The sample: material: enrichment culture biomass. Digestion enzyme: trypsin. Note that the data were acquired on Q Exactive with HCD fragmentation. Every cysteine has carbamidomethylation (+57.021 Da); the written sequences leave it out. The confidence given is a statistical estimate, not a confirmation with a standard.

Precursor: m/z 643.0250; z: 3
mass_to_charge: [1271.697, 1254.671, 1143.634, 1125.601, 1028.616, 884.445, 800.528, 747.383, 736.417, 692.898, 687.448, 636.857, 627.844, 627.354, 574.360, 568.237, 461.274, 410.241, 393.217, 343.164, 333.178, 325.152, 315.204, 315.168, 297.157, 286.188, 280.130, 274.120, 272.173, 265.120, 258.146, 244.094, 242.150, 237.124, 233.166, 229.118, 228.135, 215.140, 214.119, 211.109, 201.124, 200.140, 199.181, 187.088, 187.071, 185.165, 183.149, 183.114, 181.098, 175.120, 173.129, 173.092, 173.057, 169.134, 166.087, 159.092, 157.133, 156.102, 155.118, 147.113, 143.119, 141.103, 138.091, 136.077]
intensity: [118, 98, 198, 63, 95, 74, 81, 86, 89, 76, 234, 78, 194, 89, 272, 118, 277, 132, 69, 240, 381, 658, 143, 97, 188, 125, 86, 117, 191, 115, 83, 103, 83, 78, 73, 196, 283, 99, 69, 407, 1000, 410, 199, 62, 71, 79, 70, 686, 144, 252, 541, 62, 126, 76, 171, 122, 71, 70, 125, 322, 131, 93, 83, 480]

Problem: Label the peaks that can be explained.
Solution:
| m/z | ion |
|---|---|
| 147.113 | y_1 |
| 187.071 | int. GE |
| 200.140 | int. NI-28 |
| 201.124 | a_2 |
| 211.109 | b_2-18 |
| 214.119 | int. VN |
| 228.135 | int. NI |
| 229.118 | b_2 |
| 242.150 | int. IQ |
| 244.094 | int. QD |
| 258.146 | y_2-18 |
| 315.168 | a_3 |
| 325.152 | b_3-18 |
| 333.178 | y_3 |
| 343.164 | b_3 |
| 461.274 | y_4 |
| 574.360 | y_5 |
| 627.354 | y_11-18^2 |
| 627.844 | y_11-17^2 |
| 687.448 | y_6 |
| 692.898 | y_12^2 |
| 736.417 | y_13^2 |
| 800.528 | y_7 |
| 1028.616 | y_9 |
| 1143.634 | y_10 |
| 1254.671 | y_11-17 |
| 1271.697 | y_11 |

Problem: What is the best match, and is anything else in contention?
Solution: EVNISIQDNNLIIKGEK
Est. probability: 99%

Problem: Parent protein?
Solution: Strongly similar to small heat shock protein (hsp_4, A0A2C9CKA3, Kuenenia stuttgartiensis), residues 67 to 83 (other genes whose proteins hold it: 1).

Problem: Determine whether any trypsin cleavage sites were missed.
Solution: Total missed: 1 (after K14).

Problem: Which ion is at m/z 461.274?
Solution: Ion: y_4. m/z: 461.274. Corresponds to the last 4 residues (KGEK), charge 1+.